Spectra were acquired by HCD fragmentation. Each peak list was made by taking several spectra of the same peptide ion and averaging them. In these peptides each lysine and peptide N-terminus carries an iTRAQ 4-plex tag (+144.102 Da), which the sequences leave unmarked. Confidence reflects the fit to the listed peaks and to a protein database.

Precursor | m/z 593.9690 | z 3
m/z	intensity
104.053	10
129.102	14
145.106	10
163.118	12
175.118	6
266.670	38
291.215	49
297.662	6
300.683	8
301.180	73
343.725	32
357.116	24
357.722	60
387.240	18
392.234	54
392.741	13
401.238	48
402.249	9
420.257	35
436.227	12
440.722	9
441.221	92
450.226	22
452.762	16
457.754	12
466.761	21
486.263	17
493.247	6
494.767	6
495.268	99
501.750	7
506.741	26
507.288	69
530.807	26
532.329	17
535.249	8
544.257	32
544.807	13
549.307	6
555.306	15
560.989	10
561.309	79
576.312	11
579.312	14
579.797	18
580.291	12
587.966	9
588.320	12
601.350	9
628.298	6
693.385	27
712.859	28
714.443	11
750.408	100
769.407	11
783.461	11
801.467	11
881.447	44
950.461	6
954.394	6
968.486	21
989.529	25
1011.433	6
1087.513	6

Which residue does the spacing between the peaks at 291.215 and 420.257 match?
The peaks are 129.042 apart, matching glutamate (E) with residue mass 129.043.

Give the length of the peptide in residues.
The peptide has 12 residues.

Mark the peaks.
y1 at 291.215, y2 at 420.257, y3 at 507.288, y4^2 at 297.662, y5 at 693.385, y6 at 750.408, y7 at 881.447, y7^2 at 441.221, y8 at 968.486, b2 at 532.329, b2^2 at 266.670, b5^2 at 450.226, b7 at 1087.513, b7^2 at 544.257, y2-H2O at 402.249, y4-H2O at 576.312, y8-H2O at 950.461, b3-H3PO4 at 601.350, b3-H3PO4^2 at 301.180, b4-H3PO4 at 714.443, b4-H3PO4^2 at 357.722, b5-H3PO4 at 801.467, b5-H3PO4^2 at 401.238, b6-H3PO4^2 at 466.761, b6-H2O^2 at 506.741, b7-H3PO4 at 989.529, b7-H3PO4^2 at 495.268, b7-H2O^2 at 535.249, b8-H3PO4^2 at 544.807, b9-H3PO4^2 at 588.320, b9-H2O^2 at 628.298, precursor-H3PO4^3 at 561.309, precursor-H2O^3 at 587.966, imm. M at 104.053, tag ion at 145.106

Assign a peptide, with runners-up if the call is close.
KDS[Phospho]LSMGVSSEK [almost certain, 99%]

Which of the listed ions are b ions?
b2, b5 and b7.

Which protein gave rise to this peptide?
Autophagy-related protein 2 homolog B (Atg2b, Q80XK6), residues 377 to 388.

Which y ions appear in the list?
y1, y2, y3, y4, y5, y6, y7 and y8.